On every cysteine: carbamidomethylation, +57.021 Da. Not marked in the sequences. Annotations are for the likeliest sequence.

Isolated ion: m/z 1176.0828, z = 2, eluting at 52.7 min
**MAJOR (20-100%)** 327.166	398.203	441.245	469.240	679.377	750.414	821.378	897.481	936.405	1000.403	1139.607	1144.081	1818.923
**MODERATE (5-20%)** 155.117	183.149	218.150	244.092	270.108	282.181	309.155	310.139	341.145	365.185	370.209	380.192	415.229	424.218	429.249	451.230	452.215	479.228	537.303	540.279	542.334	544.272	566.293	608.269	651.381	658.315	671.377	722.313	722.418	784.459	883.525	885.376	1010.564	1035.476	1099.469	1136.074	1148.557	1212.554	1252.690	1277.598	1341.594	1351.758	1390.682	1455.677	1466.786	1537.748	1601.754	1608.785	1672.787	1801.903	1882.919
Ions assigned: 218.150 y(2); 365.185 y(3); 479.228 y(4); 608.269 y(5); 722.313 y(6); 885.376 y(7); 1000.403 y(8); 1099.469 y(9); 1212.554 y(10); 1341.594 y(11); 1601.754 y(13); 1672.787 y(14); 1882.919 y(16); 155.117 b(1); 327.166 b(3); 398.203 b(4); 469.240 b(5); 566.293 b(6); 679.377 b(7); 750.414 b(8); 897.481 b(9); 1010.564 b(10); 1139.607 b(11); 1252.690 b(12); 1351.758 b(13); 1466.786 b(14); 415.229 y(4)-CH4SO; 544.272 y(5)-CH4SO; 658.315 y(6)-CH4SO; 821.378 y(7)-CH4SO; 936.405 y(8)-CH4SO; 1035.476 y(9)-CH4SO; 1148.557 y(10)-CH4SO; 1277.598 y(11)-CH4SO; 1390.682 y(12)-CH4SO; 1537.748 y(13)-CH4SO; 1608.785 y(14)-CH4SO; 1818.923 y(16)-CH4SO; 309.155 b(3)-H2O; 310.139 b(3)-NH3; 380.192 b(4)-H2O; 451.230 b(5)-H2O; 452.215 b(5)-NH3; 370.209 a(4); 441.245 a(5); 651.381 a(7); 722.418 a(8); 1144.081 prec-CH4SO^2; 244.092 internal-NE; 282.181 internal-API; 429.249 internal-PIAF; 542.334 internal-PIAFI; 671.377 internal-PIAFIE
Best hit: (+26.02)-KGDAAPIAFIELVDYNENM(+15.99)AK
Assignment confidence: high, 90%
Monoisotopic mass: 2350.1515 Da | Share of listed intensity explained: 91% | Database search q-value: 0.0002 | Protein match: Large ribosomal subunit protein bL17 (rplQ, A0A2D3L617) | Position in protein: 104-124 | Order not fixed by the main ion series: G2-D3, A20-K21

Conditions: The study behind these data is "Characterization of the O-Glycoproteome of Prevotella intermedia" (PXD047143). The sample was sourced from Prevotella intermedia ATCC 25611 = DSM 20706. Recorded for this sample: strain: ATCC 25611. The protein sample was treated with trypsin for digestion. The mass spectrometer used for acquisition was Orbitrap Fusion Lumos.